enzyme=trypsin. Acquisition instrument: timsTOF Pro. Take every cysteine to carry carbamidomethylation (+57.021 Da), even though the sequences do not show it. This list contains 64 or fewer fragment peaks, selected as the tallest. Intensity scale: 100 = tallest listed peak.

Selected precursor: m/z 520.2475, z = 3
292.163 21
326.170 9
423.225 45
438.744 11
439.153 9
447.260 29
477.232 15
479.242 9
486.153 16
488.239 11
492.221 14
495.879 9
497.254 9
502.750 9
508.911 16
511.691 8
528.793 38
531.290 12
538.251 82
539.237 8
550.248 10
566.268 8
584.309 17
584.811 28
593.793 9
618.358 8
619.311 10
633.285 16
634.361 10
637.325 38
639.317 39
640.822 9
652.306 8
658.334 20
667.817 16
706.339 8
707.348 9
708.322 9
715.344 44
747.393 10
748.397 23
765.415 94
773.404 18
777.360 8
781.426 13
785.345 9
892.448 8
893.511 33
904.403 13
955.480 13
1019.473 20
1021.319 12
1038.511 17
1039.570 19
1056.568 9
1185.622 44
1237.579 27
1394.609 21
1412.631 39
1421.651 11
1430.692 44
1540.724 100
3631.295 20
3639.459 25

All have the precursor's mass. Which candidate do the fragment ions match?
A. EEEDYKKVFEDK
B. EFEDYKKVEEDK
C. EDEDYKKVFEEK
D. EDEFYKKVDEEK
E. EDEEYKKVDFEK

(E)
b and y ions matched in the spectrum: 9 for A, 3 for B, 4 for C, 4 for D and 11 for E.

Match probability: 0.99
Ion assignments:
423.225  y3+
438.744  y7-NH3++
447.260  y7++
477.232  y11+++
528.793  y8++
538.251  y4+
584.309  y9-H2O++
619.311  y5-H2O+
633.285  b10-H2O++
637.325  y5+
706.339  y11-H2O++
715.344  y11++
748.397  y6-NH3+
765.415  y6+
893.511  y7+
904.403  b7-H2O+
1056.568  y8+
1185.622  y9+
1394.609  b11-H2O+
1412.631  b11+